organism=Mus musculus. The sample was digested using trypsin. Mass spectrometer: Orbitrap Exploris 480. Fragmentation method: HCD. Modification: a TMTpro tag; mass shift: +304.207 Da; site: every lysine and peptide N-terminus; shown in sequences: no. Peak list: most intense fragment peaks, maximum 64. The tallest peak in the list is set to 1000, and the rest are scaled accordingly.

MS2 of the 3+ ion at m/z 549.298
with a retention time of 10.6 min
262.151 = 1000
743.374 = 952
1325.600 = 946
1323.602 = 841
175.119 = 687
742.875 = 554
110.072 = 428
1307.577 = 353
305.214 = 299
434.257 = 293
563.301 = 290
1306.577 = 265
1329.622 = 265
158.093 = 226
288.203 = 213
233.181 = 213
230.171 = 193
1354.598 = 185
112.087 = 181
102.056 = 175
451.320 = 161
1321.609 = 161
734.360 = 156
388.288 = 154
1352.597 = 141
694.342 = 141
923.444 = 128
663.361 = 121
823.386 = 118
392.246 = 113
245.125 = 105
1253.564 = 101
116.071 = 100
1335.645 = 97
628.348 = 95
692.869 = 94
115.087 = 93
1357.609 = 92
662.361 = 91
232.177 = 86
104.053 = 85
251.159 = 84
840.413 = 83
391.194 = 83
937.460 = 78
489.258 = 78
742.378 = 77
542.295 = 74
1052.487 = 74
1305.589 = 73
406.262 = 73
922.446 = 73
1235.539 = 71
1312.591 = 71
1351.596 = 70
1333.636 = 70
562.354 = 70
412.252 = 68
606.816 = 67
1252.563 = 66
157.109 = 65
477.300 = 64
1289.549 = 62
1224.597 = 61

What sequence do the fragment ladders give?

The precursor is at m/z 549.298, its charge is 3+, and its neutral mass is 1644.872 Da.

y ladder, starting at 19.018 for water plus a proton, read from the C-terminus:
y1 175.119: +156.101 = R
y2 262.151: +87.032 = S
y3 391.194: +129.043 = E
Between the last y ion and the whole peptide (MH+): 1254.69 = a stretch of undetermined residues

Here is the b series, read from the N-terminus and starting from a proton (1.007):
b1 434.257: +433.250 = E with the terminal +304.21
b2 563.301: +129.044 = E
b3 694.342: +131.041 = M
b4 823.386: +129.044 = E

From b 823.386, y 391.194 and the neutral mass: 432.31 = K(+304.21)

The matched sequence, EEMEKESR, has a theoretical mass of 1644.864 Da.

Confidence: confident
Fragment matches: 102.06 = imm(E) | 104.05 = imm(M) | 112.09 = imm(R-NH3) | 157.11 = y1-H2O | 158.09 = y1-NH3 | 175.12 = y1 | 245.13 = y2-NH3 | 262.15 = y2 | 305.21 = intact tag | 391.19 = y3 | 406.26 = a1 | 412.25 = y4^2+ | 434.26 = b1 | 542.30 = y6^2+ | 563.30 = b2 | 606.82 = y7^2+ | 628.35 = b5^2+ | 692.87 = b6^2+ | 694.34 = b3 | 823.39 = b4